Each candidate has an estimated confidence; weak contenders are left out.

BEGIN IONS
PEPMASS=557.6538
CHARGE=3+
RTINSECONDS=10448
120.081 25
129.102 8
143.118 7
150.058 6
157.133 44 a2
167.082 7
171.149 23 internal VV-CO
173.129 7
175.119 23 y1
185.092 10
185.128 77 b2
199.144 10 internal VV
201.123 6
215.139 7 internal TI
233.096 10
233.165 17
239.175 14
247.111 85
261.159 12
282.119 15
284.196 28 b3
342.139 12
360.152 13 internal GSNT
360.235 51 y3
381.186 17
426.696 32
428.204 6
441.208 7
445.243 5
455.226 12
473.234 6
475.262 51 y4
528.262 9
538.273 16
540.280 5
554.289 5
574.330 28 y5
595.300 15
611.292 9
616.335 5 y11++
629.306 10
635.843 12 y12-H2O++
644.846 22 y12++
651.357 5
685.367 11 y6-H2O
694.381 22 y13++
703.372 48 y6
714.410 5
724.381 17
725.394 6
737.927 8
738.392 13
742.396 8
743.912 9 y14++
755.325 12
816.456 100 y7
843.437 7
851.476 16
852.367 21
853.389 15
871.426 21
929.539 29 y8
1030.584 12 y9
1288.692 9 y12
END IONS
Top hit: LAVVGSNTIIEVN(+0.98)GKR
Assignment confidence: 99%
Other candidates: n/a
Modified residues: deamidation on N13
Formula: C72H127N21O24
Cleavages seen: 12 of 15
Protein's organism: Homo sapiens
Order not shown by the fragments: L1-A2, S6-N7, G14-K15

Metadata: Origin (species): Homo sapiens. Sample details: material: peripheral blood mononuclear cell nuclear extract; treatment: none (nuclear proteome); extract: nuclear extract, FASP digest; method: label-free, SAX fractionation; fraction: SAX pH 11. Fragmentation | HCD.